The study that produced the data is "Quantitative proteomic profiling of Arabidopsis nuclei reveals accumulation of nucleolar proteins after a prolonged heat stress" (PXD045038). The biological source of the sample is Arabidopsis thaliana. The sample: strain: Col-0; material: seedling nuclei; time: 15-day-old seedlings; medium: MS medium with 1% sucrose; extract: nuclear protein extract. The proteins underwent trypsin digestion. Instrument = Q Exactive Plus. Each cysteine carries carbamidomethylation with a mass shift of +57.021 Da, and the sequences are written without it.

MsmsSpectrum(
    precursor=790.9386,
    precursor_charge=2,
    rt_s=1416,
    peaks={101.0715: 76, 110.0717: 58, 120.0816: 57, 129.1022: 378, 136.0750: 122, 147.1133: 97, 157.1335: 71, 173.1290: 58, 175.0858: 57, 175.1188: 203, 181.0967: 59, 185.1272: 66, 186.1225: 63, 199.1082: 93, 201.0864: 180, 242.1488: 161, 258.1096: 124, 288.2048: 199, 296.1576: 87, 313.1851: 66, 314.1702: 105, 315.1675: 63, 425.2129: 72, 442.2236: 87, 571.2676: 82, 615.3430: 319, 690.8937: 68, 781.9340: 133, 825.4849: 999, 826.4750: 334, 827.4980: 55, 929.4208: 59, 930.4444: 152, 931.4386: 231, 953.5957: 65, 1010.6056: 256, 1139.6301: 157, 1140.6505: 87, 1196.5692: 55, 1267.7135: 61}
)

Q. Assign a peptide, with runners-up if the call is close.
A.
  EALQEGKPIPTELR (prob. 0.99)

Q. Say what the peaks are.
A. {"101.0715": "Imm-Q", "157.1335": "AL-CO internal", "175.1188": "y1+", "181.0967": "PT-H2O internal", "185.1272": "AL internal", "186.1225": "GK internal", "199.1082": "PT internal", "201.0864": "b2+", "242.1488": "LQ internal", "258.1096": "QE internal", "288.2048": "y2+", "296.1576": "b3-H2O+", "313.1851": "ALQ internal", "314.1702": "b3+", "315.1675": "EGK internal", "442.2236": "b4+", "571.2676": "b5+", "615.3430": "y5+", "690.8937": "y12++", "781.9340": "precursor-H2O++", "825.4849": "y7+", "953.5957": "y8+", "1010.6056": "y9+", "1139.6301": "y10+", "1267.7135": "y11+"}

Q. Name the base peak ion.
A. At m/z 825.4849 the ion is y7+, which denotes the last 7 residues (PIPTELR), charge 1+.

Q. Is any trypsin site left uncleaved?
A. Missed sites: 0.

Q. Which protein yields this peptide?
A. (thale cress) hypothetical protein (AT9943_LOCUS4530, A0A7G2E270), residues 34 to 47; the same sequence is also encoded elsewhere (other genes: 1).